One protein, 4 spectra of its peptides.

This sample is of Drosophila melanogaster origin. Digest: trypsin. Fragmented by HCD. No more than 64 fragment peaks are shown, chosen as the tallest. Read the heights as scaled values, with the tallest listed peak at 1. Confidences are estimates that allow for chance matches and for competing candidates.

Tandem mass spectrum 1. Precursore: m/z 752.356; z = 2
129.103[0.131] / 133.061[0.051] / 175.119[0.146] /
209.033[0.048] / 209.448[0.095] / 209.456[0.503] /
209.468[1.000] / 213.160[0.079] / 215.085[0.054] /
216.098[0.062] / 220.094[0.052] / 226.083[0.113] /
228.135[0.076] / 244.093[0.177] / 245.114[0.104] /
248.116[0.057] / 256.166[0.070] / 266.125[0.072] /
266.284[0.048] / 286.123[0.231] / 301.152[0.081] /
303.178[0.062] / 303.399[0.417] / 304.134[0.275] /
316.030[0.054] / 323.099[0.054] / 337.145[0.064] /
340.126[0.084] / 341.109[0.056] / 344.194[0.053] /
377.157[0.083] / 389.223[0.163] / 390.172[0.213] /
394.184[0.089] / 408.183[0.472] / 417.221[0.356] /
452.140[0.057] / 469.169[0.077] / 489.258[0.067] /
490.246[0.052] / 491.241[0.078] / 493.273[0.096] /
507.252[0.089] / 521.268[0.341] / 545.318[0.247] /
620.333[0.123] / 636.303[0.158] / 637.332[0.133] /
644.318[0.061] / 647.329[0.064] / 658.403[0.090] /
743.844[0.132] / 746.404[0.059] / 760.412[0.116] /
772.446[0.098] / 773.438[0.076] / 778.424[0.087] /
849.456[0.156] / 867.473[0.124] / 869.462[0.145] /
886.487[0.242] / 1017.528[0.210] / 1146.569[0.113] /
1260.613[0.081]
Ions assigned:
175.119,y1 +R
303.178,y2 +Q
417.221,y3 +N
545.318,y4 +K
658.403,y5 +I
772.446,y6 +N
886.487,y7 +N
1017.528,y8 +M
1146.569,y9 +E
1260.613,y10 +N
244.093,b2 +EN
869.462,y7-NH3
226.083,b2-H2O
340.126,b3-H2O
341.109,b3-NH3
469.169,b4-H2O
216.098,a2
743.844,precursor-NH3^2+
Call: ENNEMNNIKNQR
Confidence: very high

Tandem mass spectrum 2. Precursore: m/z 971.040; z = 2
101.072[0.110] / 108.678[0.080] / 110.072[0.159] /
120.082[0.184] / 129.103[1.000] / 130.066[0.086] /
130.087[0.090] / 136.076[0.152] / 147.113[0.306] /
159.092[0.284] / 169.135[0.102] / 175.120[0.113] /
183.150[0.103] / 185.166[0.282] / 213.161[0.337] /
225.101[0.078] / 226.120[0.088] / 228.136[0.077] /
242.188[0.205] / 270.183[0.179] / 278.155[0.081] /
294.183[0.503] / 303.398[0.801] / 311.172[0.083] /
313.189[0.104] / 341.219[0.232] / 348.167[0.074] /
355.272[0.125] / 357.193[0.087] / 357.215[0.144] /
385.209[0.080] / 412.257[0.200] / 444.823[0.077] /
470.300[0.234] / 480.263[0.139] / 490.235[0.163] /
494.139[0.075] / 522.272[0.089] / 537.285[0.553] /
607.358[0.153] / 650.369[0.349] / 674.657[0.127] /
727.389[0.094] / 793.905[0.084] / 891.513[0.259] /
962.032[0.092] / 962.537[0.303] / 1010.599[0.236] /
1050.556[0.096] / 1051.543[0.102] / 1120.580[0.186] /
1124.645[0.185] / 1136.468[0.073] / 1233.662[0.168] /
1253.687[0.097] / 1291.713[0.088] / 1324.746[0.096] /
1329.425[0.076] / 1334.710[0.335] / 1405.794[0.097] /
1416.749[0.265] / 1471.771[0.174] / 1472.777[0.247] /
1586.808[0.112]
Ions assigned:
147.113,y1 +K
294.183,y2 +F
480.263,y3 +W
537.285,y4 +G
650.369,y5 +I
891.513,y7 +LQ
1120.580,y9 +ND
1233.662,y10 +L
1334.710,y11 +T
1471.771,y12 +H
1586.808,y13 +N(deam)
793.905,y13^2+
242.188,b2 +IK
355.272,b3 +L
470.300,b4 +N(deam)
607.358,b5 +H
1050.556,b9
1291.713,b11 +LQ
129.103,y1-H2O
130.087,y1-NH3
727.389,y12-H2O^2+
962.032,precursor-H2O^2+
228.136,internal-LN
357.193,internal-IGW
357.215,internal-KLN(deam)
412.257,internal-LQIG
101.072,imm(Q)
110.072,imm(H)
120.082,imm(F)
159.092,imm(W)
1472.777,y12 isotope
Call: IKLN(deam)HTLNDLQIGWFK
Confidence: very high

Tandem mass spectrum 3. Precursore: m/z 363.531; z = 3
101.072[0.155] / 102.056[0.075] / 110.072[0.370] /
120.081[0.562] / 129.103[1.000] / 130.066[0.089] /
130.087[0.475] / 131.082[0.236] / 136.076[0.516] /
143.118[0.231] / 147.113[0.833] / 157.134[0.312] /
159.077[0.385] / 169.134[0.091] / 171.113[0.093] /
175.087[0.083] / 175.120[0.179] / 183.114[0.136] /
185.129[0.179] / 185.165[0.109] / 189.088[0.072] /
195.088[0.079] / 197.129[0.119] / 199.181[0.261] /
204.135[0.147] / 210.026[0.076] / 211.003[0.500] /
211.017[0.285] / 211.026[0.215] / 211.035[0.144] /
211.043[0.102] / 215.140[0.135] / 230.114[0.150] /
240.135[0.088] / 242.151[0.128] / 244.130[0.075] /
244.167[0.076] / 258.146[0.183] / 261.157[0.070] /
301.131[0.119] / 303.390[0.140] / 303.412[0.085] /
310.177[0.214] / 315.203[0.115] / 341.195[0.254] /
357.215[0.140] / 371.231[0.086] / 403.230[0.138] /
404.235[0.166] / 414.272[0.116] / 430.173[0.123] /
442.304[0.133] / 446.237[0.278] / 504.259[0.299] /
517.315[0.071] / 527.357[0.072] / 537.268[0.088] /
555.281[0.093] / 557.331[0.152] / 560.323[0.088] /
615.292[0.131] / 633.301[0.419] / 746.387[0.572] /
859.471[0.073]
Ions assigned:
147.113,y1 +K
204.135,y2 +G
341.195,y3 +H
504.259,y4 +Y
633.301,y5 +E
746.387,y6 +I
859.471,y7 +I
159.077,b2 +TG
230.114,b3 +A
129.103,y1-H2O
130.087,y1-NH3
615.292,y5-H2O
131.082,a2
242.151,internal-GAI
430.173,internal-EYH
102.056,imm(E)
110.072,imm(H)
136.076,imm(Y)
Call: TGAIIEYHGK
Confidence: very high

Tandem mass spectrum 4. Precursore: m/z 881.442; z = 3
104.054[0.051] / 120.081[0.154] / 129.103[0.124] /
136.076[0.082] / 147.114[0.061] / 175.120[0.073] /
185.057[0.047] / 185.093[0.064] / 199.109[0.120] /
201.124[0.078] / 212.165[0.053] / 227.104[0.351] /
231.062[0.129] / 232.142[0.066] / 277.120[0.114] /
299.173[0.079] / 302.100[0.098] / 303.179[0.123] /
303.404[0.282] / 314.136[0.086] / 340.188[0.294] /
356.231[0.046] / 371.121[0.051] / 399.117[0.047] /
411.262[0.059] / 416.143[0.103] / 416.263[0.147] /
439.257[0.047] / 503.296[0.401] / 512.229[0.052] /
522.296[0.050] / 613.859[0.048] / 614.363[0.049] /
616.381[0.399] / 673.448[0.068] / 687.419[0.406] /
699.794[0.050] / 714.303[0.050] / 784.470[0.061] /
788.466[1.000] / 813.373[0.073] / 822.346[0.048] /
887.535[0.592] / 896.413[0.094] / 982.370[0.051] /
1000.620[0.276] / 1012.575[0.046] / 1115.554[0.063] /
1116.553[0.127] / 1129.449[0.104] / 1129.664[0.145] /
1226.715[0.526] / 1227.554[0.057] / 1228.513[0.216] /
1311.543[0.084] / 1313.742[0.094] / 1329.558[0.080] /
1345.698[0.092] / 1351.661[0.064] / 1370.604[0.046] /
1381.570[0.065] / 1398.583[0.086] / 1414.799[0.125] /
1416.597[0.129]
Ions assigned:
175.120,y1 +R
232.142,y2 +G
303.179,y3 +A
416.263,y4 +I
503.296,y5 +S
616.381,y6 +L
687.419,y7 +A
788.466,y8 +T
887.535,y9 +V
1000.620,y10 +L
1129.664,y11 +E
1226.715,y12 +P
613.859,y12^2+
1313.742,y13 +S
1414.799,y14 +T
231.062,b2 +N(deam)D
302.100,b3 +A
416.143,b4 +N
822.346,b8
982.370,b9 +C(cam)
1129.449,b10 +F
1228.513,b11 +V
1329.558,b12 +T
1416.597,b13 +S
399.117,b4-NH3
1311.543,b12-H2O
1398.583,b13-H2O
699.794,b13-H2O^2+
185.093,internal-SP
199.109,internal-PE-CO
201.124,internal-VT
227.104,internal-PE
314.136,internal-SPE
340.188,internal-PEL
439.257,internal-PELV
714.303,internal-PATHC(cam)F
120.081,imm(F)
614.363,y12^2+ isotope
Call: N(deam)DANPATHC(cam)FVTSPELVTALSIAGR
Confidence: very high

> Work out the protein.
Aconitate hydratase, mitochondrial (mAcon1, Q9VIE8).

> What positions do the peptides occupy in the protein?
TGAIIEYHGK (268-277), NDANPATHCFVTSPELVTALSIAGR (488-512), ENNEMNNIKNQR (633-644), IKLNHTLNDLQIGWFK (759-774).

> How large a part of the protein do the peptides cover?
Coverage by residue: 63 of 787 (8%).